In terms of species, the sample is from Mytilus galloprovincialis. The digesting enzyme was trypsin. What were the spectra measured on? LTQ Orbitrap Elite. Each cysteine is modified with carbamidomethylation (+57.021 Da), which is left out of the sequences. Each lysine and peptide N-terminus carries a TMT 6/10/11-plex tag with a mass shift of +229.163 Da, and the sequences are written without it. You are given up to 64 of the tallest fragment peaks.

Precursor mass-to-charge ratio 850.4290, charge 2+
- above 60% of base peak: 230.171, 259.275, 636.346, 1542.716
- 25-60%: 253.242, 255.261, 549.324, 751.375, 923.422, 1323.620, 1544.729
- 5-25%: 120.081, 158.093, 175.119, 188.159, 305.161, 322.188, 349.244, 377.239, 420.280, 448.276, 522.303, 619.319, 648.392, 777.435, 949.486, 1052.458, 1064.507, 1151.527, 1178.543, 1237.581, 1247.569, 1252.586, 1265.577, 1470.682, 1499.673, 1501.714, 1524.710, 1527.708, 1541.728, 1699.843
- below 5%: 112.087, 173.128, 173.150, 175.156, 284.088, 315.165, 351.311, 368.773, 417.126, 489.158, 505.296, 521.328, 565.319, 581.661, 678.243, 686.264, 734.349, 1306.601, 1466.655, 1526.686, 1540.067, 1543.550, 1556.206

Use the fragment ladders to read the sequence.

A precursor at m/z 850.4290 with charge 2+ means a neutral mass of 1698.843 Da.

y series (read from the C-terminus; start 19.018, water plus a proton):
y1 175.119: +156.101 = R
y2 322.188: +147.069 = F
y4 522.303: +200.115 = a gap that could be L/I + S, or T + V
y5 636.346: +114.043 = N
y6 751.375: +115.029 = D
y8 923.422: +172.047 = a gap that could be D + G
y9 1052.458: +129.036 = E
y10 1151.527: +99.069 = V
y11 1252.586: +101.059 = T
y12 1323.620: +71.034 = A
MH+ - last y ion: 376.23 = F with the terminal +229.16

b series, read from the N-terminus, starting from a proton (1.007):
b1 377.239: +376.232 = F with the terminal +229.16
b2 448.276: +71.037 = A
b3 549.324: +101.048 = T
b4 648.392: +99.068 = V
b5 777.435: +129.043 = E
b7 949.486: +172.051 = a gap that could be D + G
b8 1064.507: +115.021 = D
b9 1178.543: +114.036 = N
b10 1265.577: +87.034 = S
Last b ion to MH+ minus water: 416.26 = a gap, left open

Between the cleavages of b 1265.577 and y 322.188, by the precursor mass: 113.09 = L/I

Together the steps give FATVE<172.051>DNSLFR, with each open stretch written as its mass. Read L as L or I.

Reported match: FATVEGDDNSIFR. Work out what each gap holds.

GD accounts for the 172.051 gap (calc. 172.048).
The peptide's calculated mass is 1698.842 Da.

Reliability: 99%
Identified fragments: Imm-R-17 at 112.087; Imm-F at 120.081; y1-17 at 158.093; y1 at 175.119; cleaved tag at 230.171; y2-17 at 305.161; int. NSI at 315.165; y2 at 322.188; a1 at 349.244; b1 at 377.239; int. EGDD at 417.126; a2 at 420.280; b2 at 448.276; a3 at 521.328; y4 at 522.303; b3 at 549.324; y5-17 at 619.319; y5 at 636.346; b4 at 648.392; y6-17 at 734.349; y6 at 751.375; b5 at 777.435; y8 at 923.422; b7 at 949.486; y9 at 1052.458; b8 at 1064.507; y10 at 1151.527; b9 at 1178.543; b10-18 at 1247.569; y11 at 1252.586; b10 at 1265.577; y12-17 at 1306.601; y12 at 1323.620; parent at 1699.843